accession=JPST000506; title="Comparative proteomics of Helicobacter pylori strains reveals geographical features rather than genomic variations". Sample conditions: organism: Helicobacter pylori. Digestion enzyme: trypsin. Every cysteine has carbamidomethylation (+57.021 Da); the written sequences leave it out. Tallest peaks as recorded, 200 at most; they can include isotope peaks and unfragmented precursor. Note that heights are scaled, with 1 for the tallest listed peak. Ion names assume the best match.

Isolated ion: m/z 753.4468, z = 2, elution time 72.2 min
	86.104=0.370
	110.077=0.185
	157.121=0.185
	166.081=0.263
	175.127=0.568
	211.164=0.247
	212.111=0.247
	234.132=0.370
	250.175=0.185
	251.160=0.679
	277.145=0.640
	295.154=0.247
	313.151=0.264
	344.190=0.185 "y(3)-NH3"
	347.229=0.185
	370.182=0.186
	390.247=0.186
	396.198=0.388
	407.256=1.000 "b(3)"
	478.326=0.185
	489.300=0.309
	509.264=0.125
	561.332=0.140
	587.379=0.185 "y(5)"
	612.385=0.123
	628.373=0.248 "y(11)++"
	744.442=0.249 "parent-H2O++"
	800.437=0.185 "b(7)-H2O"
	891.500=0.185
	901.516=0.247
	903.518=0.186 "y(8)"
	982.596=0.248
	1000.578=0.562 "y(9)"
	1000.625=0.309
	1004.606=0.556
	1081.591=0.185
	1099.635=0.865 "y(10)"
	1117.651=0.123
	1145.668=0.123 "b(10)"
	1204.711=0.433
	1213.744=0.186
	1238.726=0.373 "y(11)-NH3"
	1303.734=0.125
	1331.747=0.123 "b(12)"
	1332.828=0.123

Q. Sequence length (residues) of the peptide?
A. Residues: 13.

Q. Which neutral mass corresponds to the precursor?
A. 1504.879 Da, from (m/z − 1.00728) × 2.

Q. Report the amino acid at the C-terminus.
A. That is arginine (R).

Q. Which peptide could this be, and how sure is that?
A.
  IHRVPNTTLISVR (confidence 0.99)

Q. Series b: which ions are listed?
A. b3, b10 and b12.

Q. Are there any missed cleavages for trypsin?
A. Missed sites: 1, after R3.